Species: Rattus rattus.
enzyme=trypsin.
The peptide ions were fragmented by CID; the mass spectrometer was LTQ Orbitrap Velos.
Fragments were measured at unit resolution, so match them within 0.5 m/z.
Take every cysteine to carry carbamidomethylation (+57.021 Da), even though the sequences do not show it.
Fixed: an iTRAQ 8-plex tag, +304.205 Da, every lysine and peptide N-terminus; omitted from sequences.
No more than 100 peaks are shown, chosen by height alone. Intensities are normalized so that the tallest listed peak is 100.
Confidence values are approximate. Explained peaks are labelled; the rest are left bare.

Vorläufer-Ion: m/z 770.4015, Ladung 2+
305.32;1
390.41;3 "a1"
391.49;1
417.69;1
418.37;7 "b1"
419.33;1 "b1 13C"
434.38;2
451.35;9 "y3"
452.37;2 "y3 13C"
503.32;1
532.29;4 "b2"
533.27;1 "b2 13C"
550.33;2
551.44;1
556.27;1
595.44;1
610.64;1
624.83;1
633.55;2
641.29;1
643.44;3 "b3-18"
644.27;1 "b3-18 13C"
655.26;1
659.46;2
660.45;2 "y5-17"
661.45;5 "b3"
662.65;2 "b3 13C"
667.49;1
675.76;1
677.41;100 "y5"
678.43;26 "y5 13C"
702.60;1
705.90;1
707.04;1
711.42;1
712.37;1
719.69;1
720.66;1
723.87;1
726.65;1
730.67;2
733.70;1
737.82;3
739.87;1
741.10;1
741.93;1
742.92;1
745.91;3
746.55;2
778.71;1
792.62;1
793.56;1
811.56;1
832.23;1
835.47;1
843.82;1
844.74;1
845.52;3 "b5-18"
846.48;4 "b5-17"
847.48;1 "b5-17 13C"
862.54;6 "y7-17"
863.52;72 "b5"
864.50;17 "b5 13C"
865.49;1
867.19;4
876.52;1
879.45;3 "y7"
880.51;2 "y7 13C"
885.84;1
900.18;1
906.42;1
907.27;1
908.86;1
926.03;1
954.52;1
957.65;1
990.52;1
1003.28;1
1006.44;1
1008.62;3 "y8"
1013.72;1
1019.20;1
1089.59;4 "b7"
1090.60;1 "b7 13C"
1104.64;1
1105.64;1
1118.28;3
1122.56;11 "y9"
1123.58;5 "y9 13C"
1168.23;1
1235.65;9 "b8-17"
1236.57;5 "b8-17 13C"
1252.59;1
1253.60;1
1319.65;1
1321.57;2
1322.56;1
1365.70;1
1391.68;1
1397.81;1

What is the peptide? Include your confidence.
#1 INESDPEYLR (99%)

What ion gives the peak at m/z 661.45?
Identity of m/z 661.45: b3 - the first 3 residues (INE), charge 1+.